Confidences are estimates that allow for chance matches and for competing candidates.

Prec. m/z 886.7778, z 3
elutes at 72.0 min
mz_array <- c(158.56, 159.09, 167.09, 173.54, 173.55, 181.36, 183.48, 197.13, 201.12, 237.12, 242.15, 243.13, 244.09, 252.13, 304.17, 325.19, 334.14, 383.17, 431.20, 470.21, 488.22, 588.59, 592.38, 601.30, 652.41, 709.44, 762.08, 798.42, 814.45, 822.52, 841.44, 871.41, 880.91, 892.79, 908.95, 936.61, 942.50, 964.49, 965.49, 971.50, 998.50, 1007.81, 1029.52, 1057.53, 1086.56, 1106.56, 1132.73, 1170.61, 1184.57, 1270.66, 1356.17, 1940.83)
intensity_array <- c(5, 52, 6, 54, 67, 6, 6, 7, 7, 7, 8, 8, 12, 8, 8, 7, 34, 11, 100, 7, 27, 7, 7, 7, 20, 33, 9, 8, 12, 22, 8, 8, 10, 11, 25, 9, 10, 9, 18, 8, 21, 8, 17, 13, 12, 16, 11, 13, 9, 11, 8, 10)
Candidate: IKESWGLQDLVNDFGNLQLGPPMS - strong, 90%
Chemical formula: C119H184N30O37S
Precursor error: -1.6 ppm
Share of listed intensity explained: 45%
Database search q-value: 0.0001
Protein: DNA dC->dU-editing enzyme APOBEC-3 (Apobec3, Q99J72)
Residues: 417-440
Neutral mass: 2657.312 Da
Interpreted peaks: y4 431.20, immonium W 159.09, y3 334.14, y5 488.22, b16 2+ 908.95, b17 2+ 965.49, b18 2+ 1029.52, b9 1057.53, b10 1170.61, internal QD 244.09, b7 814.45, internal GPPM 383.17, b8 942.50, internal LQ 242.15, internal GPP 252.13, y5-H2O 470.21, y6 601.30

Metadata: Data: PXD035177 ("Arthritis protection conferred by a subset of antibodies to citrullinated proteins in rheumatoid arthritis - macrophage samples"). This sample is of Mus musculus origin. Sample conditions: material: macrophage protein extract; treatment: LPS stimulation overnight; dose: 500 ng/ml LPS; extract: immunoprecipitation with biotinylated monoclonal antibody. The digest was prepared with trypsin. MS/MS on Orbitrap Fusion Lumos, fragmentation by HCD.